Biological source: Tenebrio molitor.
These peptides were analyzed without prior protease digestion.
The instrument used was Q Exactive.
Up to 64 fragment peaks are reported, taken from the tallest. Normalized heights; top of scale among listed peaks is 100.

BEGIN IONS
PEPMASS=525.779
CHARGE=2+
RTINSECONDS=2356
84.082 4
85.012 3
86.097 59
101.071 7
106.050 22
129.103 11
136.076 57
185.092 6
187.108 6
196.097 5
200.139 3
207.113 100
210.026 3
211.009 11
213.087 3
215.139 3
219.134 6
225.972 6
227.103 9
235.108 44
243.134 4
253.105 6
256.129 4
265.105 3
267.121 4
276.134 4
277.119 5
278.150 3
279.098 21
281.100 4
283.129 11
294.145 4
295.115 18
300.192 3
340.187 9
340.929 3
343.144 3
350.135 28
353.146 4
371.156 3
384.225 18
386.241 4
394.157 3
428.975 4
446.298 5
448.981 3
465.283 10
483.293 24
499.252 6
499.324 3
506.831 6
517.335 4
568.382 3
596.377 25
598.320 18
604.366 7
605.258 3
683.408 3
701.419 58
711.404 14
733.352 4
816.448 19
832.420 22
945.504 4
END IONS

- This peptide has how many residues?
  Length: 10 residues.

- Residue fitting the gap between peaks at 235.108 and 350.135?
  The observed gap, 115.027, agrees with the residue mass of aspartate (D), 115.027.

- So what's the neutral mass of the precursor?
  1049.543 Da; that is (m/z − 1.00728) times 2.

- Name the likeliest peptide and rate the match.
  AYDPSAKVIS (prob. 0.99)

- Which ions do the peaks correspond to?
  84.08 imm. K-NH3
86.10 imm. L/I
106.05 y1
136.08 imm. Y
185.09 int PS
200.14 int AK
207.11 a2
213.09 int DP
219.13 y2
235.11 b2
256.13 int PSA
279.10 int YD
300.19 y3-H2O
350.14 b3
371.16 int DPSA
384.23 int PSAK
386.24 int SAKV
446.30 y4
483.29 int PSAKV
499.32 y5-H2O
517.34 y5
596.38 int PSAKVI
604.37 y6
605.26 b6
683.41 y7-H2O
701.42 y7
733.35 b7
816.45 y8
832.42 b8
945.50 b9

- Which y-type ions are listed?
  y1, y2, y4, y5, y6, y7 and y8.

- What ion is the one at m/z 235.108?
  The peak at m/z 235.108 belongs to b2, i.e. the first 2 residues (AY), charge 1+.